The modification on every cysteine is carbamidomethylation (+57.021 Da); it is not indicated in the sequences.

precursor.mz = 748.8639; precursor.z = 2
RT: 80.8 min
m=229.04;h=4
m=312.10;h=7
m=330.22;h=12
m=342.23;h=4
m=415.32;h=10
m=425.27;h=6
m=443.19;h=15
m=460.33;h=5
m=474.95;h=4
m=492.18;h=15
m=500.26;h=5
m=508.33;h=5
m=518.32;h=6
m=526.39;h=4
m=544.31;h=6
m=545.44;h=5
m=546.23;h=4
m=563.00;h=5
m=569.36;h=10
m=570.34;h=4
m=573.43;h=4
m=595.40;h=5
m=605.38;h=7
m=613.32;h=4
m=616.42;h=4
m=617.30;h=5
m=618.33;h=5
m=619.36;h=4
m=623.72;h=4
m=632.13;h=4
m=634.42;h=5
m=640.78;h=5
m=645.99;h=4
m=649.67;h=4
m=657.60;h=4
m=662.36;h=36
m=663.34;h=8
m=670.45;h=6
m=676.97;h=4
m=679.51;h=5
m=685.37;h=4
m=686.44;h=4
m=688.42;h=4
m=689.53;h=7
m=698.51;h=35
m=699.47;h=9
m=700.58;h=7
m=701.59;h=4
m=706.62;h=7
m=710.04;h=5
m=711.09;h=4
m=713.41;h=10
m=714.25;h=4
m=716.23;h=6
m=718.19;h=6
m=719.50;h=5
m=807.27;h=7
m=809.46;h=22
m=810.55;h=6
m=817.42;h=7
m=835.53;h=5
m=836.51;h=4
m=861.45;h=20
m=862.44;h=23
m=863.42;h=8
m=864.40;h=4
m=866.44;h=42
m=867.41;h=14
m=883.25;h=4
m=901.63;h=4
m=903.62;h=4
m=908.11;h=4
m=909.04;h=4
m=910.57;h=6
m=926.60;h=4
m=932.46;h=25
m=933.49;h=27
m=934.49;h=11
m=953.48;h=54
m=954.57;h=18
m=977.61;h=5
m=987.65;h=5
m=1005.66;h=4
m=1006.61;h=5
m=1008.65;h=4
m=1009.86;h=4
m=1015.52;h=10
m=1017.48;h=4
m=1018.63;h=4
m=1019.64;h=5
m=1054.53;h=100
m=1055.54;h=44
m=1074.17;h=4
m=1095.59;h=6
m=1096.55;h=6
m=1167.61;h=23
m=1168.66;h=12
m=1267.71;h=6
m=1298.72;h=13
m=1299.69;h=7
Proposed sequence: TPMITSGFGLGMER - 0.99
Calculated monoisotopic mass: 1495.7163 Da; Backbone bonds with an ion: 10 of 13; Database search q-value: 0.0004; Measured neutral mass: 1495.713 Da
Peak assignments:
312.10 → b3-H2O
330.22 → b3
415.32 → a4
425.27 → b4-H2O
443.19 → b4
492.18 → y4
526.39 → b5-H2O
544.31 → b5
605.38 → y5
613.32 → b6-H2O
662.36 → y6
663.34 → y6 13C
688.42 → b7
698.51 → y13++
809.46 → y7
810.55 → y7 13C
817.42 → b8-H2O
835.53 → b8
866.44 → y8
867.41 → y8 13C
953.48 → y9
954.57 → y9 13C
1005.66 → b10
1054.53 → y10
1055.54 → y10 13C
1167.61 → y11
1168.66 → y11 13C
1298.72 → y12
1299.69 → y12 13C

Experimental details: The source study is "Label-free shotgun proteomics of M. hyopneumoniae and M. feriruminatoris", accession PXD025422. The study's record names Mesomycoplasma hyopneumoniae 232 and Mycoplasma feriruminatoris. Experimental condition: strain: 232; material: cells; medium: Hayflick medium without glucose with 0.5% sodium pyruvate; time: 48 h growth. For digestion, trypsin was used. Mass spectrometer: LTQ Orbitrap Velos. Fragmentation method: CID. Expect fragment mass errors of up to 0.5 m/z.